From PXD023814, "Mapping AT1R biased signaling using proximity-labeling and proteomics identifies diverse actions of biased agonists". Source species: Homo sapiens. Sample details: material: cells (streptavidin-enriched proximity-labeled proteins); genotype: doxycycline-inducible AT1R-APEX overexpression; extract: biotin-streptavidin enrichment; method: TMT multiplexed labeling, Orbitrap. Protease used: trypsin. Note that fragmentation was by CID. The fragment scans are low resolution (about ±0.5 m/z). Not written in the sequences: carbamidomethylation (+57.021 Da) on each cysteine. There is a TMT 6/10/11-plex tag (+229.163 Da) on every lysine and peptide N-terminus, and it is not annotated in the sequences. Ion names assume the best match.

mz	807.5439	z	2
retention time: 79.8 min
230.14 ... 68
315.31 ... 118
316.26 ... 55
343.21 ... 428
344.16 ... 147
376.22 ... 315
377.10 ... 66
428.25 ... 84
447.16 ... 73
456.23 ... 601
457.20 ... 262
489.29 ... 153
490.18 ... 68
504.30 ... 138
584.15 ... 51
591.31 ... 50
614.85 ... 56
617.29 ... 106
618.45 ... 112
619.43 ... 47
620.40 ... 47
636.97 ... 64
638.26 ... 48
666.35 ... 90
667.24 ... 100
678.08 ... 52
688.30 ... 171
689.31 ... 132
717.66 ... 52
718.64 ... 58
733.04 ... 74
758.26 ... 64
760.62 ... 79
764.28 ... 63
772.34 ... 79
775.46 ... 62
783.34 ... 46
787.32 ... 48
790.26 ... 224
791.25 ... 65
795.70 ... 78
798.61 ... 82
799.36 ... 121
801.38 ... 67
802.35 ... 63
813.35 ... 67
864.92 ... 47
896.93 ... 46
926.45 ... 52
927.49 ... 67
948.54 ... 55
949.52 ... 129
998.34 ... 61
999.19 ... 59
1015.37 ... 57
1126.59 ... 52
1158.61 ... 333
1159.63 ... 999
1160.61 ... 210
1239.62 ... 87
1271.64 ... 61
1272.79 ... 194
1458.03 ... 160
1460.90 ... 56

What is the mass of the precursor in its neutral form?
It comes to 1613.073 Da, via (m/z − 1.00728) × 2.

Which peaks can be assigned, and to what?
343.21  b(1)
376.22  y(1)
377.10  y(1) iso1
428.25  a(2)
456.23  b(2)
489.29  y(2)
490.18  y(2) iso1
617.29  y(3)
666.35  b(4)
688.30  y(4)
798.61  precursor-H2O²⁺
799.36  precursor-NH3²⁺
801.38  y(5)
813.35  b(5)
926.45  b(6)
948.54  y(6)
1158.61  y(8)
1271.64  y(9)

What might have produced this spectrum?
LLPLFLAQLK
Certainty: confident
Close rivals: none in contention